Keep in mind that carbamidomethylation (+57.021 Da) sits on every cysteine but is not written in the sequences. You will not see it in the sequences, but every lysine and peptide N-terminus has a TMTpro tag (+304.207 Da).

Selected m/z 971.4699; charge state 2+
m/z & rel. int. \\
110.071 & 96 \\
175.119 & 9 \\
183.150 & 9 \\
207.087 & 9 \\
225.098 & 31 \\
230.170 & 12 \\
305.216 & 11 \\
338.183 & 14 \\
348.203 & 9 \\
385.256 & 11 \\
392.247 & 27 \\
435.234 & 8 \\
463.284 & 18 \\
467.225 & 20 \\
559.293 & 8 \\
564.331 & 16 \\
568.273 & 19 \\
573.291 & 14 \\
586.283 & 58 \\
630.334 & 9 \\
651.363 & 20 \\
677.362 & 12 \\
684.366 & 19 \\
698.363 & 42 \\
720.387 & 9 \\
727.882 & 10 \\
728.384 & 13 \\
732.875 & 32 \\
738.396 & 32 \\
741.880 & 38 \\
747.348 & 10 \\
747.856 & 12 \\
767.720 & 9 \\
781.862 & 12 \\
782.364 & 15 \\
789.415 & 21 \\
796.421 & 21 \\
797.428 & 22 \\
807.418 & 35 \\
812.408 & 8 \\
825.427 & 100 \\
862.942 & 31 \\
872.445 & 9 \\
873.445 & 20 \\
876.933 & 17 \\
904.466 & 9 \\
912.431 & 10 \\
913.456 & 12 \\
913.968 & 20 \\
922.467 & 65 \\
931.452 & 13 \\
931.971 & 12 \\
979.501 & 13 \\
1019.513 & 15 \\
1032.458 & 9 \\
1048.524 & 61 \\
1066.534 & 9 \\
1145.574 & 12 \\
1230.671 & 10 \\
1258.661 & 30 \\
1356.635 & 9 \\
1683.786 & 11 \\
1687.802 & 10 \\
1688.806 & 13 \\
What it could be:
1) SATSSSPGS[Phospho]PIHSLET	0.50
2) SATSSSPGS[Phospho]PLHSLET	0.50
What each peak is (top candidate): y5 (586.28), y7 (796.42), b1 (392.25), b2 (463.28), b3 (564.33), b4 (651.36), b5 (738.40), b6 (825.43), b8 (979.50), b11 (1356.64), b12 2+ (747.35), y5-H2O (568.27), y10-H3PO4 (1019.51), b5-H2O (720.39), b6-H2O (807.42), b7-H2O (904.47), b9-H3PO4 (1048.52), b10-H3PO4 (1145.57), b11-H3PO4 (1258.66), b12-H3PO4 2+ (698.36), b13-H3PO4 2+ (741.88), b13-H2O 2+ (781.86), b15-H3PO4 2+ (862.94), a6 (797.43), int. HS-H2O (207.09), int. HS (225.10), int. IHS (338.18), int. PIH (348.20), int. PIHS (435.23), int. HSLE (467.23), int. PIHSLE (677.36), immonium H (110.07), cleaved tag (305.22), b12 2+ M+1 (747.86), b13-H2O 2+ M+1 (782.36)

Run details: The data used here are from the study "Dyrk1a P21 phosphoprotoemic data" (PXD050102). Origin (species): Mus musculus. Conditions of this sample: material: whole brain; time: postnatal day 21; extract: phosphopeptide immunoaffinity enrichment. The proteins were cleaved with trypsin. Run on Orbitrap Fusion, fragmented with HCD.